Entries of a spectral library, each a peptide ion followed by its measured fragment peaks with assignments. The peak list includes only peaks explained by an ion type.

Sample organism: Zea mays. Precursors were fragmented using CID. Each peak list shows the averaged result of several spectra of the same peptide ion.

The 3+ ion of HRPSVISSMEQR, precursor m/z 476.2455
294.161   10 "b2"
432.219   10 "y3"
460.238   3 "b4-H2O"
478.246   13 "b4"
479.241   4 "b4 13C"
498.248   3 "b9²⁺"
549.315   42 "a5"
563.251   30 "y4"
577.312   73 "b5"
632.271   2 "y5-H2O"
645.324   4 "y11²⁺"
645.825   4 "y11²⁺ 13C"
650.280   45 "y5"
651.276   17 "y5 13C"
662.395   5 "a6"
690.396   21 "b6"
719.304   9 "y6-H2O"
737.313   100 "y6"
777.422   10 "b7"
833.374   3 "y7-NH3"
Confidence: very strong

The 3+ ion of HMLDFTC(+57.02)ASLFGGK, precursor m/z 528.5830
261.151   19 "y3"
364.175   19 "b3-H2O"
408.217   65 "y4"
497.209   86 "b4"
521.303   36 "y5"
608.330   84 "y6"
616.287   33 "a5"
644.275   77 "b5"
679.368   100 "y7"
717.334   4 "a6"
727.314   46 "b6-H2O"
745.317   24 "b6"
821.388   10 "y8-H2O"
839.398   46 "y8"
905.341   10 "b7"
1045.403   10 "b9-H2O"
Confidence: very strong

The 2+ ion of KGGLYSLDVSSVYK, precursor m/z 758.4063
310.170   93 "y2"
328.228   21 "a4"
356.223   35 "b4"
409.238   23 "y3"
491.290   32 "a5"
496.269   30 "y4"
519.284   51 "b5"
545.273   21 "b11-H2O²⁺"
583.299   48 "y5"
606.314   31 "b6"
682.367   66 "y6"
719.398   43 "b7"
749.388   50 "precursor-H2O²⁺"
749.887   100 "precursor-NH3²⁺"
797.393   51 "y7"
834.423   93 "b8"
910.475   36 "y8"
933.489   33 "b9"
997.505   87 "y9"
1002.514   16 "b10-H2O"
1020.523   23 "b10"
1089.541   40 "b11-H2O"
1107.553   50 "b11"
1160.567   60 "y10"
1188.611   24 "b12-H2O"
1206.620   66 "b12"
1369.686   24 "b13"
1387.691   32 "y13"
Confidence: very strong

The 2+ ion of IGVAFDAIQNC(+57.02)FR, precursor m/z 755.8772
270.176   20 "b3"
313.216   12 "a4"
341.212   18 "b4"
460.284   19 "a5"
482.209   13 "y3"
488.279   17 "b5"
585.296   10 "b6-H2O"
596.253   44 "y4"
603.304   20 "b6"
674.343   25 "b7"
699.329   15 "y12²⁺"
707.284   12 "y5-NH3"
724.310   100 "y5"
746.861   16 "precursor-H2O²⁺"
787.422   15 "b8"
837.393   61 "y6"
908.428   63 "y7"
1023.455   89 "y8"
1170.521   54 "y9"
1241.560   33 "y10"
Confidence: very strong